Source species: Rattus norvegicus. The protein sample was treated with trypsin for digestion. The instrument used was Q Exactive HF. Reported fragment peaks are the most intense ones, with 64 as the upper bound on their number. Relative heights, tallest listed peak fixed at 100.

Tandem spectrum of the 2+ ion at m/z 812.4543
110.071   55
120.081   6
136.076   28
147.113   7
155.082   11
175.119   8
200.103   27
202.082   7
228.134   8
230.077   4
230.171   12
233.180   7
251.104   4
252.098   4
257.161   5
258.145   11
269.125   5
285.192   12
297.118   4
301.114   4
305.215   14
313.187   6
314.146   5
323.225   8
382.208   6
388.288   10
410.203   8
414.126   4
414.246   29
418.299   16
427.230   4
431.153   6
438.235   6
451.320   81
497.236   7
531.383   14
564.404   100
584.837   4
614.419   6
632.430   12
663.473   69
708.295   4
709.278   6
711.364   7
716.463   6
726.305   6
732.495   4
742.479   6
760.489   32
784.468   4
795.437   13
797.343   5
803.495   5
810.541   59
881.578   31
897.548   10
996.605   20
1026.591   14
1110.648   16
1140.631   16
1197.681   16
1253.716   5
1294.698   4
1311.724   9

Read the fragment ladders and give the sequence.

The precursor is at m/z 812.4543, its charge is 2+, and its neutral mass is 1622.894 Da.

Here is the y series, read from the C-terminus and starting from water plus a proton (19.018):
y1 451.320: +432.302 = K(+304.21)
y2 564.404: +113.084 = L/I
y3 663.473: +99.069 = V
y4 810.541: +147.068 = F
y5 881.578: +71.037 = A
y6 996.605: +115.027 = D
y7 1110.648: +114.043 = N
y8 1197.681: +87.033 = S
y9 1311.724: +114.043 = N
Final y -> MH+: 312.18 = an unread stretch

b ladder, read from the N-terminal end, beginning with a proton (1.007):
b 200.103: +199.096 = perhaps A + Q (order unknown)
b 313.187: +113.084 = L/I
b 427.230: +114.043 = N

Partial sequence: {199.096}LNSNDAFVLK[+304.2071]. L stands for leucine or isoleucine, which have the same mass.

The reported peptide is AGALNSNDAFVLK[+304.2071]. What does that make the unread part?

AGA weighs 199.096, for the gap of 199.096.
Its calculated mass is 1622.895 Da, and the precursor gives 1622.894.

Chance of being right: 0.99
Annotated peaks:
ion	m/z
y1	451.32
y2	564.40
y3	663.47
y4	810.54
y5	881.58
y6	996.61
y7	1110.65
y8	1197.68
y9	1311.72
b3	200.10
b4	313.19
b5	427.23
y9-NH3	1294.70
b5-NH3	410.20
b6-NH3	497.24
b8-NH3	726.31
b9-NH3	797.34
a4	285.19
internal-NS	202.08
internal-LN	228.13
internal-ND	230.08
internal-NDA	301.11
internal-NSND	431.15
imm. F	120.08
whole tag	305.22